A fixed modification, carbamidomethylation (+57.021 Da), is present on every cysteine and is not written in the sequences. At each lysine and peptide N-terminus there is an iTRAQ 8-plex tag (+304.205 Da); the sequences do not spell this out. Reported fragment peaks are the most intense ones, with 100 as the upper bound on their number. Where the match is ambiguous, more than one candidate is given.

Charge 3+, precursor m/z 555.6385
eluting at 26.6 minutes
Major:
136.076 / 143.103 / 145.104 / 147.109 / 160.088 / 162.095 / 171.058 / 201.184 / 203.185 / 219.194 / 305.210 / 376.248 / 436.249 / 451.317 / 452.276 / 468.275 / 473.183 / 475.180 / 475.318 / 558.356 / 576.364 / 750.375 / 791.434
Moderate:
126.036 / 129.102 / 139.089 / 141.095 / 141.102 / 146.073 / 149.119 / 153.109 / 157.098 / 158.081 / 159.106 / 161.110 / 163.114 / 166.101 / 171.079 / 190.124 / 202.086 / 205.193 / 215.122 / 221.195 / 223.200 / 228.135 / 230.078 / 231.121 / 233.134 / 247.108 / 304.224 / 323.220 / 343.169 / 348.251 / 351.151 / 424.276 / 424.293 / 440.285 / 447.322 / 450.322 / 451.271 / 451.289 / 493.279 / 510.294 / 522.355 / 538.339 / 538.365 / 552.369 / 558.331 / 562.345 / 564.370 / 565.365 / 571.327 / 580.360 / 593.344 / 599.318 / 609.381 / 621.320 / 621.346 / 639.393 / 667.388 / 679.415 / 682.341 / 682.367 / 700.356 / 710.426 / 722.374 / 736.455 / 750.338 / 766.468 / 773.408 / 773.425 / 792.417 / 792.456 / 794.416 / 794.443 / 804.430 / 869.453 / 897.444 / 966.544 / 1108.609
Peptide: FINDQYEK (0.98)
Modifications: only the fixed ones; Theoretical neutral mass: 1663.9031 Da; Mass error: -5.7 ppm; Intensity explained: 20%; Species: Mus musculus; Stretches of unproven order: Q5-Y6
Identified fragments:
y1 451.317
y2 580.360
y4++ 436.249
b1 452.276
b2 565.365
b3 679.415
b4 794.443
y2-H2O 562.345
a1 424.293
Y immonium 136.076
tag ion 305.210

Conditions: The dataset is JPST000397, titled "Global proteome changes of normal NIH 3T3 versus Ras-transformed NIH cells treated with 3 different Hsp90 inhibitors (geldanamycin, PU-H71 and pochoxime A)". The sample was taken from Mus musculus. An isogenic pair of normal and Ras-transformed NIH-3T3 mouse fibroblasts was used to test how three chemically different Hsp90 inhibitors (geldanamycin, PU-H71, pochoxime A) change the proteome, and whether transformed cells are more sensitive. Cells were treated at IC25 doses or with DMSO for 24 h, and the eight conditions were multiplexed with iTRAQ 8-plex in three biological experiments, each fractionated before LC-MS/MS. Recorded for this sample: material: cultured fibroblast cells; time: 24 h treatment; medium: DMEM with 10% fetal bovine serum; mixed in run: normal NIH-3T3 and Ras-transformed NIH-3T3 cells treated with vehicle (DMSO), geldanamycin, PU-H71 or pochoxime A. The proteins were cleaved with trypsin. Spectra from TripleTOF 5600.